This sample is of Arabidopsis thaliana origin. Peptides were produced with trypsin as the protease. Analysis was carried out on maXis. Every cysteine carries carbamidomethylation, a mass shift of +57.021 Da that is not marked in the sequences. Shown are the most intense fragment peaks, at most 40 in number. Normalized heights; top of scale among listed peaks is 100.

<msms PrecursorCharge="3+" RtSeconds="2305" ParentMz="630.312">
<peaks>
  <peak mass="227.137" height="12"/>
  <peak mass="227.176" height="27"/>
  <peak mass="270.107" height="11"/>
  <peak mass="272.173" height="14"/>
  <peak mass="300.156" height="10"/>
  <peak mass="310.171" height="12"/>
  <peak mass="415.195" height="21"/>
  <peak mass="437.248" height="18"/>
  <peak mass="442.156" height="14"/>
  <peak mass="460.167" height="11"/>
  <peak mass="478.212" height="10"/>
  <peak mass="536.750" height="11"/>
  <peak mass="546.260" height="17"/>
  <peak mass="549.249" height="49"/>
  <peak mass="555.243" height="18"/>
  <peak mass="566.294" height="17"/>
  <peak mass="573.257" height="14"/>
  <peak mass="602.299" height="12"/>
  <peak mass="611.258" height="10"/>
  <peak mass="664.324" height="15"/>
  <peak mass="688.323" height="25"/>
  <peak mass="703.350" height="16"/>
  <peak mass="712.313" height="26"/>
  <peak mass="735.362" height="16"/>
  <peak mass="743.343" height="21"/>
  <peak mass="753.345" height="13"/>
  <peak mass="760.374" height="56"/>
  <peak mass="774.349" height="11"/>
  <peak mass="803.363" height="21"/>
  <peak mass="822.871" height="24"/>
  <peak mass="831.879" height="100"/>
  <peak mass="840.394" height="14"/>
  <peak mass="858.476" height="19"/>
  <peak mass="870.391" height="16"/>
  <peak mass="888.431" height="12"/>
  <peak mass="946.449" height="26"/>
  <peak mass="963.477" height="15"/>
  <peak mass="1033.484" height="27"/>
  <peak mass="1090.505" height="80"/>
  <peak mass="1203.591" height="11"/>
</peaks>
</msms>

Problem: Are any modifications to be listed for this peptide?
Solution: Negative.

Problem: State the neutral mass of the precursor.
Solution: A neutral mass of 1887.914 Da follows from (m/z − 1.00728) × 3.

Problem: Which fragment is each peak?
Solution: 437.25 y3 +YVR, 566.29 y4 +E, 703.35 y5 +H, 760.37 y6 +G, 946.45 y7 +W, 1033.48 y8 +S, 1090.51 y9 +G, 1203.59 y10 +I, 602.30 y10++, 688.32 y12++ +GD, 803.36 y14++ +TE, 831.88 y15++ +G, 227.18 b2 +LI, 743.34 y6-NH3, 536.75 y9-H2O++, 822.87 y15-H2O++

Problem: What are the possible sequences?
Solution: LIGTEGDIGSWGHEYVR (99%)